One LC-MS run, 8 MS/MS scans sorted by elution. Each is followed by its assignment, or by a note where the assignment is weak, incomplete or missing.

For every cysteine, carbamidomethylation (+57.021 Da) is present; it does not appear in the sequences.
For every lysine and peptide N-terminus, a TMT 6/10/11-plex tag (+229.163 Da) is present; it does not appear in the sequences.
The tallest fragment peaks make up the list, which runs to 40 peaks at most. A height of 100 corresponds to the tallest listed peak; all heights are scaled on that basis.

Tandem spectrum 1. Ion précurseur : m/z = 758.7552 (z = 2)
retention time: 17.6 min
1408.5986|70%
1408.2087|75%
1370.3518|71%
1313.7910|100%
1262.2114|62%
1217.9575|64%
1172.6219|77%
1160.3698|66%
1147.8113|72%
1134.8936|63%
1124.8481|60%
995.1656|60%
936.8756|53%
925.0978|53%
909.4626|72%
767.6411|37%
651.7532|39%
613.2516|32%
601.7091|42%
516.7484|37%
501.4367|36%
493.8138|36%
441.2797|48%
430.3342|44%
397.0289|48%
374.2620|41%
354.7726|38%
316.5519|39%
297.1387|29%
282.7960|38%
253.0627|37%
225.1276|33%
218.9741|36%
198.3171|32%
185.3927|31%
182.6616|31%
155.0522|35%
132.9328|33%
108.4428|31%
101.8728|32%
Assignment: no peptide assigned

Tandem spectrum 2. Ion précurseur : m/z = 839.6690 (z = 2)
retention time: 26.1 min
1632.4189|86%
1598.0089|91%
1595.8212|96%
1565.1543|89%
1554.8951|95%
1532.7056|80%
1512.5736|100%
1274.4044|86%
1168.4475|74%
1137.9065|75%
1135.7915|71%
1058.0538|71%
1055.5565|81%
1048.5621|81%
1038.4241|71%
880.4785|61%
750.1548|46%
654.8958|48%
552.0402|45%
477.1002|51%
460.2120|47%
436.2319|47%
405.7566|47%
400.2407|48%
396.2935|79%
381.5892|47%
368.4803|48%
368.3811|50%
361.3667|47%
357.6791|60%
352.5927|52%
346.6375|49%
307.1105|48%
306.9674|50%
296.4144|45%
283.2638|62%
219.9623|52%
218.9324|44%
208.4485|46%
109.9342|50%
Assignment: not identified

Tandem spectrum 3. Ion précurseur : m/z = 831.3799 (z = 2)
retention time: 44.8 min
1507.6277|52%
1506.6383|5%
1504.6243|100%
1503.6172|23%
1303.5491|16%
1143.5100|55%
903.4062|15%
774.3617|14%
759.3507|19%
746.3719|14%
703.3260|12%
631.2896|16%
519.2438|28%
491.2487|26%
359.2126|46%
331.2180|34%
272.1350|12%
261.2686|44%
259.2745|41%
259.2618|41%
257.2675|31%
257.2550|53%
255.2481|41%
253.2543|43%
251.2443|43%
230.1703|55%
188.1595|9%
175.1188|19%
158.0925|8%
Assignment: ECPSAEQGGGGGGNR
Probability correct: 98%
Could also be: -
Mass error: +1.6 ppm; Organism: Mytilus galloprovincialis
Ions assigned:
- y1-NH3, 158.0925
- y1, 175.1188
- tag ion, 230.1703
- y2-NH3, 272.1350
- a1, 331.2180
- b1, 359.2126
- a2, 491.2487
- b2, 519.2438
- y8, 631.2896
- b4, 703.3260
- a5, 746.3719
- y9, 759.3507
- b5, 774.3617
- b6, 903.4062
- y13, 1143.5100
- y14, 1303.5491

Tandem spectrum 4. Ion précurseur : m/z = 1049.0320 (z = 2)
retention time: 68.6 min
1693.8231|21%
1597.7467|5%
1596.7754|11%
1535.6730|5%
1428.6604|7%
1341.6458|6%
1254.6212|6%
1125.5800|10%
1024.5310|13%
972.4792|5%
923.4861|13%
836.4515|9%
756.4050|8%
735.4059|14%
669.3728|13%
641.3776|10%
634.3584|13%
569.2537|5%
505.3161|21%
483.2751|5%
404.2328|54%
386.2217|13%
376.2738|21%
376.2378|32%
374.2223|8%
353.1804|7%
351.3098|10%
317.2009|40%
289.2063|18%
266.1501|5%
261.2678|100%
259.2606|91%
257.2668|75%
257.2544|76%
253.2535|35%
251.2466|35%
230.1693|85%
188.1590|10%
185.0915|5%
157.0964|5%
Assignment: SSPPASSETTSTTEEK
Probability correct: 99%
Could also be: -
Mass error: -1.5 ppm; Organism: Mytilus galloprovincialis
Ions assigned:
- tag ion, 230.1693
- internal PPA, 266.1501
- a1, 289.2063
- b1, 317.2009
- internal SPPA, 353.1804
- a2, 376.2378
- y1, 376.2738
- b2-H2O, 386.2217
- b2, 404.2328
- b3-H2O, 483.2751
- y2, 505.3161
- internal PPASSE, 569.2537
- y3, 634.3584
- a5, 641.3776
- b5, 669.3728
- y4, 735.4059
- b6, 756.4050
- y5, 836.4515
- y6, 923.4861
- b8, 972.4792
- y7, 1024.5310
- y8, 1125.5800
- y9, 1254.6212
- y10, 1341.6458
- y13, 1596.7754
- y14, 1693.8231

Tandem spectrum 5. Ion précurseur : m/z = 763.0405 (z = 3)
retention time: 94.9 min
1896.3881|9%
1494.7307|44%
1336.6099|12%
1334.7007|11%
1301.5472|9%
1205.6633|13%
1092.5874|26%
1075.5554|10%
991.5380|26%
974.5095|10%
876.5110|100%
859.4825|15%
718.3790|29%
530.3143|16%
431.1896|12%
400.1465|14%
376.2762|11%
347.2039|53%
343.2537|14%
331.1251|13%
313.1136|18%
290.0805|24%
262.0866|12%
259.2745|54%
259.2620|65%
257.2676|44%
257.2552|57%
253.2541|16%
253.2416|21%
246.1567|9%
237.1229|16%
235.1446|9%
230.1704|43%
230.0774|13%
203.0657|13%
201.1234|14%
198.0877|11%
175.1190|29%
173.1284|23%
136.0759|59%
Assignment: no reliable match

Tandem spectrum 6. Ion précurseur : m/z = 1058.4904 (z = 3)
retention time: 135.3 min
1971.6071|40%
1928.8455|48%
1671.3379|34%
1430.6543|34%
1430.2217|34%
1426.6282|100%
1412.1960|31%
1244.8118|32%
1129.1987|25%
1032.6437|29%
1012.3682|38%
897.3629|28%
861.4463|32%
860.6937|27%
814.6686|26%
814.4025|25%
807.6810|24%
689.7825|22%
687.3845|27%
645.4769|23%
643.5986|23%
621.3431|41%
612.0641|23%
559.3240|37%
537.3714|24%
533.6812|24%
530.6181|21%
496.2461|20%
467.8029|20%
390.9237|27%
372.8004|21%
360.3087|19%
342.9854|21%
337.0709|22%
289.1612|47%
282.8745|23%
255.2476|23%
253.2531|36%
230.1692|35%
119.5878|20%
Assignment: TLDQSSEQNGETDIPDTDSPYYEALR
Probability correct: 60%
Could also be: another sequence or form, 40%
Ions assigned:
- tag ion, 230.1692
- b3, 559.3240
- b4, 687.3845
- y6, 814.4025
- b6, 861.4463
- y12, 1426.6282

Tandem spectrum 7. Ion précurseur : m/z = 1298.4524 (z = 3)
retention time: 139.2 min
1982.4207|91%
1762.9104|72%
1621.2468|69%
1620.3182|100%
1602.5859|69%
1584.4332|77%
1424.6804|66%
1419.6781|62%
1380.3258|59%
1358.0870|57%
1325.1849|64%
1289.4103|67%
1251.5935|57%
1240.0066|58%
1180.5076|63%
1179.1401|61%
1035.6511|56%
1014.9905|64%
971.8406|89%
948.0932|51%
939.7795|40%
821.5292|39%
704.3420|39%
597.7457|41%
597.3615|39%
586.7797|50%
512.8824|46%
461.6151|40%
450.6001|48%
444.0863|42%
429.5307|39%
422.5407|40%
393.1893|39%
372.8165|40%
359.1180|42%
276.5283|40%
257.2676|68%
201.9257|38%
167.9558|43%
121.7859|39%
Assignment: none found

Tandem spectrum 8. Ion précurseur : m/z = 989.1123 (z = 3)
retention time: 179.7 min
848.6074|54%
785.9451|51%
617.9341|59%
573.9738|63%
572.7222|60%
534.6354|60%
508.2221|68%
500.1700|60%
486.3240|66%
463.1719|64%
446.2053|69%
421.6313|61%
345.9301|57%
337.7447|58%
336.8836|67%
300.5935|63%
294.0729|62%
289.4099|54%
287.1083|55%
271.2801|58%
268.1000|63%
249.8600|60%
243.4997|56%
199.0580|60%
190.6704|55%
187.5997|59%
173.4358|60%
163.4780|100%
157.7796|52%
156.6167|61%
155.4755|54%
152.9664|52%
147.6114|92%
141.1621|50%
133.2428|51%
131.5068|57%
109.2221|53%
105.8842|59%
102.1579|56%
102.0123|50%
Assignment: unidentified

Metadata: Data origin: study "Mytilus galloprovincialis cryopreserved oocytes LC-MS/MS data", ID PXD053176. The sample was sourced from Mytilus galloprovincialis. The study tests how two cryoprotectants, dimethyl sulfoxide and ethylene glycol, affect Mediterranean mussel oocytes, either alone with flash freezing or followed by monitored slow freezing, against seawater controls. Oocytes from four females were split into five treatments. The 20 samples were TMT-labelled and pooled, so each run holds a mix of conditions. Sample conditions: material: oocytes; multiplexed conditions: seawater control, DMSO 1.5 M, ethylene glycol 1.5 M, each cryoprotectant with flash freezing or monitored slow freezing; fraction: 1. The sample was digested using trypsin. Acquired on LTQ Orbitrap Elite.